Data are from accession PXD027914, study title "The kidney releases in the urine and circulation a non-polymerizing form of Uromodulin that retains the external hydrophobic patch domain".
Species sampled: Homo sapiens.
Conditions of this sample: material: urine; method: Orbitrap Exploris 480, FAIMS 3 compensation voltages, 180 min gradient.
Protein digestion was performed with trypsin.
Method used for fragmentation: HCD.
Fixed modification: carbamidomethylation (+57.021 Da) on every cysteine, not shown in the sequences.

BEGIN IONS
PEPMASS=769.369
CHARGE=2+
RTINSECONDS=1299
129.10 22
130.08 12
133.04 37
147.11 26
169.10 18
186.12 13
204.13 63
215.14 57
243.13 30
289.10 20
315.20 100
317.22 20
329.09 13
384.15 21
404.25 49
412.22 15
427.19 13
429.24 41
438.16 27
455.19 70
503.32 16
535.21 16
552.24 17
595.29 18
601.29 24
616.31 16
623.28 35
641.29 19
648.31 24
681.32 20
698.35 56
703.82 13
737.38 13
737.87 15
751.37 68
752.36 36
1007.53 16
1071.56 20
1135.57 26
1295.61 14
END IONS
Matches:
  LECGANDM(ox)KVSLGK (high)
Mods: oxidation on M8 | Elemental formula: C62H108N18O23S2 | Calculated monoisotopic mass: 1536.7276 Da | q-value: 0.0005 | Protein match: Uromodulin (UMOD, P07911) | Residues: 333-346 | Taxon: Homo sapiens | Order not fixed by the main ion series: L1-E2, G4-A5, N6-K9
Annotation:
y1	147.11
y2	204.13
y3	317.22
y4	404.25
y5	503.32
y9	1007.53
y11	1135.57
y12	1295.61
y12(2+)	648.31
b2	243.13
y1-H2O	129.10
y1-NH3	130.08
y2-H2O	186.12
y12-CH4SO(2+)	616.31
y13-H2O(2+)	703.82
a2	215.14
p-CH4SO(2+)	737.38
CGA internal	289.10
KVS internal	315.20
immonium C(cam)	133.04